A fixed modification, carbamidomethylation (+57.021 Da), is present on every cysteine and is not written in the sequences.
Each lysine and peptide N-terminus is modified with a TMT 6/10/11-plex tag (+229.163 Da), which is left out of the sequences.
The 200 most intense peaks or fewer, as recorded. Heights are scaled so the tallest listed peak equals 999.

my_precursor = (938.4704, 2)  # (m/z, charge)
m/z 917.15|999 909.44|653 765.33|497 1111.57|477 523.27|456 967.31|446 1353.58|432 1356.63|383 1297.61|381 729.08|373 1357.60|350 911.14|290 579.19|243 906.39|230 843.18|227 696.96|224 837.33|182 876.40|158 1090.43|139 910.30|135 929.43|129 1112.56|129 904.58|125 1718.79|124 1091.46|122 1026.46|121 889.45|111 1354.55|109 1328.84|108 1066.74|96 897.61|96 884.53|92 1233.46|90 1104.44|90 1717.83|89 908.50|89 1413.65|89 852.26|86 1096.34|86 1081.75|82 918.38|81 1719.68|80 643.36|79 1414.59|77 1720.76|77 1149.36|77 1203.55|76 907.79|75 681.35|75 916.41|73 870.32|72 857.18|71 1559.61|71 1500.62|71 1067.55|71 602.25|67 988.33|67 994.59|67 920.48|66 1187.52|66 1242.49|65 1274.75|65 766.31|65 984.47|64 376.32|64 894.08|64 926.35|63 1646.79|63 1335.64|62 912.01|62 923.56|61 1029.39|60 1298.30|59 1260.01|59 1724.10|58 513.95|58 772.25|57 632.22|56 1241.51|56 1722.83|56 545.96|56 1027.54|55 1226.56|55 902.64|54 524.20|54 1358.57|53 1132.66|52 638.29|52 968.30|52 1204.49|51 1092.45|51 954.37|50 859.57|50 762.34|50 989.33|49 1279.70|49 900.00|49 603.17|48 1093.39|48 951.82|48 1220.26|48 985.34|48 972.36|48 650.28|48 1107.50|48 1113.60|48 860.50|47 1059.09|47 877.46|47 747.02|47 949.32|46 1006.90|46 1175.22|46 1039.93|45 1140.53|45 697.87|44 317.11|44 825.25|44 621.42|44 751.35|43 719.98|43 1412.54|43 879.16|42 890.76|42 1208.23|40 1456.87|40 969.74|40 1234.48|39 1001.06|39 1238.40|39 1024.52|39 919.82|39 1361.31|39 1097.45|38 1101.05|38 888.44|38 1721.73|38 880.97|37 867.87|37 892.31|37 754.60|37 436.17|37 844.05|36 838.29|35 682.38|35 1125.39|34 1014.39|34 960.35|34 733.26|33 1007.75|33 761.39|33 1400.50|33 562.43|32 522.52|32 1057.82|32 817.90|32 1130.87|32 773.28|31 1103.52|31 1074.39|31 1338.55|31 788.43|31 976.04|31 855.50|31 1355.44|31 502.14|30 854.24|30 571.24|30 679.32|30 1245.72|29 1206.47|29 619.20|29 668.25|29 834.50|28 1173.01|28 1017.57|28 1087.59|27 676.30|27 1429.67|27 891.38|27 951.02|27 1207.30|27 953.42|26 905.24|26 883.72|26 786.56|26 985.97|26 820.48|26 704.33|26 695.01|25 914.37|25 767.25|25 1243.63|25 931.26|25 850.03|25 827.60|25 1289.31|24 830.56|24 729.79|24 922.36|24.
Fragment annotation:
376.32	y1
523.27	y2
638.29	y3
751.35	y4
909.44	y6
1111.57	y8
1226.56	y9
1297.61	y10
317.11	b1
579.19	b3
650.28	b4
765.33	b5
852.26	b6
967.31	b7
1125.39	b9
1353.58	b11
1500.62	b12
949.32	b7-H2O
929.43	precursor-H2O^2
524.20	y2 iso1
766.31	b5 iso1
910.30	y6 iso1
968.30	b7 iso1
1112.56	y8 iso1
1354.55	b11 iso1
Possible sequences:
1. SFDAN(+0.98)SDGTLDFK 0.99
Modifications: deamidation on N5
Chemical formula: C77[13C]8H128N16[15N]2O29
Precursor mass error: -2.2 ppm
Share of listed intensity explained: 29%
Bond coverage: 10 of 12
Protein: Recoverin (Rcvrn, P34057)
Residues: 72-84
Taxon: Mus musculus
Measured neutral mass: 1874.926 Da
Order not shown by the fragments: F2-D3, G8-T9

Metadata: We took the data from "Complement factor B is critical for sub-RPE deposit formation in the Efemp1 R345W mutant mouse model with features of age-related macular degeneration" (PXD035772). Organism of origin: Mus musculus. The peptides come from proteins digested with trypsin. Instrument used: Orbitrap Fusion Lumos. Fragmentation used: CID. Expect fragment mass errors of up to 0.5 m/z.